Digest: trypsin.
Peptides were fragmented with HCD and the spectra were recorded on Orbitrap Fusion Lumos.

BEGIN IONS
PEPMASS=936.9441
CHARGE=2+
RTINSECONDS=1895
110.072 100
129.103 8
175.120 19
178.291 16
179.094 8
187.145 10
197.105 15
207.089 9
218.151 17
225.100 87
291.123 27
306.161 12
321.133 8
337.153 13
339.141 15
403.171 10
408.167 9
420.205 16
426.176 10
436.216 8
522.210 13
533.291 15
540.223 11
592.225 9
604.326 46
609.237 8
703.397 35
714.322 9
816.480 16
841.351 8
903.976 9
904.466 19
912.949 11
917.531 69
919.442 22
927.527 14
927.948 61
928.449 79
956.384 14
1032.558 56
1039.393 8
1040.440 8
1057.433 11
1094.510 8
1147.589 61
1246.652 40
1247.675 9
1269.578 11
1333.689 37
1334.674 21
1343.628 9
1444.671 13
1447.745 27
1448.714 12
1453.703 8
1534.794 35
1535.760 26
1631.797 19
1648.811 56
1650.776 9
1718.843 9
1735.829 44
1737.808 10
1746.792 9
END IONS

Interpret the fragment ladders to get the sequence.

The uncharged mass of the precursor at m/z 936.9441 (2+) is 1871.874 Da.

y ladder, read from the C-terminal end, beginning with water plus a proton (19.018):
y1 175.120: +156.102 = R
y2 306.161: +131.041 = M
y3 420.205: +114.044 = N
y4 533.291: +113.086 = L/I
y5 604.326: +71.035 = A
y6 703.397: +99.071 = V
y7 816.480: +113.083 = L/I
y8 917.531: +101.051 = T
y9 1032.558: +115.027 = D
y10 1147.589: +115.031 = D
y11 1246.652: +99.063 = V
y12 1333.689: +87.037 = S
y13 1447.745: +114.056 = N
y15 1648.811: +201.066 = a mass that would fit N + S
y16 1735.829: +87.018 = S
Remainder from the last y ion to MH+: 137.05 = H

The b series goes from the N-terminus, and its starting value is a proton (1.007):
b2 225.100: +224.093 = a mass that would fit H + S
b3 339.141: +114.041 = N
b4 426.176: +87.035 = S
b5 540.223: +114.047 = N
b? 841.351: +301.128 = an open gap
b? 956.384: +115.033 = D
b? 1057.433: +101.049 = T
b? 1269.578: +212.145 = a mass that would fit L/I + V
b? 1453.703: +184.125 = a mass that would fit A + L/I
Gap between the last b ion and the whole peptide (MH+, less water): 401.17 = an open gap

matched_peptide = HSNSNSVDDTIVALNMR; calculated_mass = 1871.880 Da. Caveat: nothing in these steps tells L from I.

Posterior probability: 99%
Ion assignments: immonium H (110.072); y1 (175.120); a2 (197.105); b2-H2O (207.089); b2 (225.100); y2 (306.161); b3-H2O (321.133); b3 (339.141); b4-H2O (408.167); y3 (420.205); b4 (426.176); b5-H2O (522.210); y4 (533.291); b5 (540.223); y5 (604.326); b6-H2O (609.237); y6 (703.397); y7 (816.480); b8 (841.351); y8 (917.531); p-H2O^2+ (927.948); p-NH3^2+ (928.449); b9 (956.384); y9 (1032.558); b10 (1057.433); y10 (1147.589); y11 (1246.652); b12 (1269.578); y12 (1333.689); y13 (1447.745); b14 (1453.703); y15-NH3 (1631.797); y15 (1648.811); y16 (1735.829)